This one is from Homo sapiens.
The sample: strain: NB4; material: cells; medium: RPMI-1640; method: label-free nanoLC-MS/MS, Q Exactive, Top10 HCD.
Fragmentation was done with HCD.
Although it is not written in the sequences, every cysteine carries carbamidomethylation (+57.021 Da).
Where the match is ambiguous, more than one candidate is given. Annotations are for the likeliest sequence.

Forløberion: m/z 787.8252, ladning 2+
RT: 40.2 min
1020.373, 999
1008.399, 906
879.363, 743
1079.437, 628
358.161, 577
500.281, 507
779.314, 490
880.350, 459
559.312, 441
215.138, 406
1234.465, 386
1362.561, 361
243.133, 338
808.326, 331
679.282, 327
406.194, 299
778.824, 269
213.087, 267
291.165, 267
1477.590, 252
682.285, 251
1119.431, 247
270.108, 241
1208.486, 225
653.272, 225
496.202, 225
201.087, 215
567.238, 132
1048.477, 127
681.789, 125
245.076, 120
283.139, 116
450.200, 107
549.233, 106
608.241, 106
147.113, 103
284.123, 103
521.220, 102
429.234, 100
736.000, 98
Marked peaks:
608.241 y5
679.282 y6
808.326 y7
879.363 y8
1008.399 y9
1079.437 y10
1208.486 y11
653.272 y12++
1362.561 y13
681.789 y13++
1477.590 y14
213.087 b2
270.108 b3
496.202 b5
567.238 b6
549.233 b6-H2O
778.824 parent-H2O++
779.314 parent-NH3++
201.087 internal EA
284.123 internal GPE
Leading candidate: PDGPEAQ[Deamidated]AEACSGER - high, 99%
Mods: deamidation on Q7; Formula: C61H95N19O28S; Theoretical neutral mass: 1573.6315 Da; Mass error: +2.8 ppm; Cleavages seen: 10 of 14; Protein: H/ACA ribonucleoprotein complex subunit 2 (NHP2, Q9NX24); Position in protein: 8-22; Protein's organism: Homo sapiens; Order not shown by the fragments: C11-R15